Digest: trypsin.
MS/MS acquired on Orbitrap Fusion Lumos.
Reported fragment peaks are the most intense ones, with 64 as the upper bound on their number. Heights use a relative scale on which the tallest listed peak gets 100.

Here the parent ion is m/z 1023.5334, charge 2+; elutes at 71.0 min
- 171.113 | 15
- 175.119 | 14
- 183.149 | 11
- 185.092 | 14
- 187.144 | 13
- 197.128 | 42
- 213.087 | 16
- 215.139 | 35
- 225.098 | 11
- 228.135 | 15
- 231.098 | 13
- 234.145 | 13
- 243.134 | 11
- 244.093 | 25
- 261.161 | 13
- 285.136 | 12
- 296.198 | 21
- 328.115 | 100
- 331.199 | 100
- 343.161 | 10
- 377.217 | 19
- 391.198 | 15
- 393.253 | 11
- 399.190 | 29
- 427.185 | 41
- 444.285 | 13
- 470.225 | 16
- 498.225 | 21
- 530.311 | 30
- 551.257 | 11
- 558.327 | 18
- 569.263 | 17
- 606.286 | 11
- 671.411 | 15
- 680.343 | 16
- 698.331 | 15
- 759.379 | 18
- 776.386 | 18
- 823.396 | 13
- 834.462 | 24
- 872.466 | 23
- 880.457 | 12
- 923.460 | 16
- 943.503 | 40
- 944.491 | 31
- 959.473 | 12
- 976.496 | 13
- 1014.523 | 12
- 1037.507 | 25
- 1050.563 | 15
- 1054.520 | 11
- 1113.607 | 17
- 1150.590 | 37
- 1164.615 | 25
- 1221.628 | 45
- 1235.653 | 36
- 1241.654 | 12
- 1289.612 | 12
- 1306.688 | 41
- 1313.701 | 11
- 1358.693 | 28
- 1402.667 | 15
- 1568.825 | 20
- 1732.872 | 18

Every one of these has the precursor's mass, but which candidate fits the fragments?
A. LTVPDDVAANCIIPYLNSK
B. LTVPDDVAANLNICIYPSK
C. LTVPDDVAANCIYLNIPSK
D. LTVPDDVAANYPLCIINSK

C, that is, LTVPDDVAANCIYLNIPSK.

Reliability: 99%
Fragment assignments: 187.144: a2 | 197.128: b2-H2O | 215.139: b2 | 234.145: y2 | 296.198: b3-H2O | 328.115: internal PDD | 331.199: y3 | 391.198: internal YLN | 393.253: b4-H2O | 427.185: internal VPDD | 444.285: y4 | 498.225: internal PDDVA | 558.327: y5 | 569.263: internal PDDVAA | 671.411: y6 | 1014.523: precursor-H2O 2+ | 1050.563: y9 | 1164.615: y10 | 1235.653: y11 | 1306.688: y12 | 1732.872: y16